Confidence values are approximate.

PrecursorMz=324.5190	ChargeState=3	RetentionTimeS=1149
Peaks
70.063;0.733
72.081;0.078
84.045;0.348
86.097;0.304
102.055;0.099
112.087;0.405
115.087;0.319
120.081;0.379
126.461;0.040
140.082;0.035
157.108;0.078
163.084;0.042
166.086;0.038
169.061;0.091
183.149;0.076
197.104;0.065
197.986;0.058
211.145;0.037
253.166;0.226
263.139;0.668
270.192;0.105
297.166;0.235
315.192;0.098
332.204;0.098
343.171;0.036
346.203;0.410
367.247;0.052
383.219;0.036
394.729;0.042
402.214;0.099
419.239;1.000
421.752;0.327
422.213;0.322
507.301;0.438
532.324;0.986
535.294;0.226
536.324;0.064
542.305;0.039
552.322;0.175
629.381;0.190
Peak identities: {"y1 +F": 166.086, "y2 +P": 263.139, "y3 +R": 419.239, "y4 +L": 532.324, "y5 +P": 629.381, "y5(2+)": 315.192, "y7(2+) +GR": 421.752, "b3 +EGR": 343.171, "y3-NH3": 402.214, "b2-H2O": 169.061, "b3-H2O(2+)": 163.084, "b4-H2O": 422.213, "b5-H2O": 535.294, "b6-H2O(2+)": 346.203, "b7-H2O(2+)": 394.729, "a1": 102.055, "int. PL-CO": 183.149, "int. PL": 211.145, "int. LR": 270.192, "int. RPL": 367.247, "Imm-P": 70.063, "Imm-E-H2O": 84.045, "Imm-L/I": 86.097, "Imm-R-NH3": 112.087, "Imm-F": 120.081}
Candidate: EGRPLRPF - high, 99%
Bonds covered: 6 of 7
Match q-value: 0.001
Protein match: TAP42 protein (SMACR_00948, A0A8S8ZRS1)
Precursor neutral mass: 970.535 Da
Specificity: one end was not made by the enzyme
Order taken from the database: G2-R3

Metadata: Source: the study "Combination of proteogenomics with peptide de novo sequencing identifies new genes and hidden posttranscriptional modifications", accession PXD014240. The sample originates from Sordaria macrospora. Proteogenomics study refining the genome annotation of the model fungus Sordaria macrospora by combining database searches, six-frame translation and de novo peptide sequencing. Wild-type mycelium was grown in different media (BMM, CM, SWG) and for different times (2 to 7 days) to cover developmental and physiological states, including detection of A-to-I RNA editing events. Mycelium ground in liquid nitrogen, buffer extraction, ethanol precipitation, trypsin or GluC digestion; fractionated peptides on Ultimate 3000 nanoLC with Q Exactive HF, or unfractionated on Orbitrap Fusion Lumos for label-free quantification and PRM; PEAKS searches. Conditions of this sample: strain: R19027 (wild type); genotype: wild type; genome: PRJNA391581; material: mycelium; time: 7 days; medium: BMM liquid medium; method: trypsin digestion, pH 8. Protein cleavage by trypsin.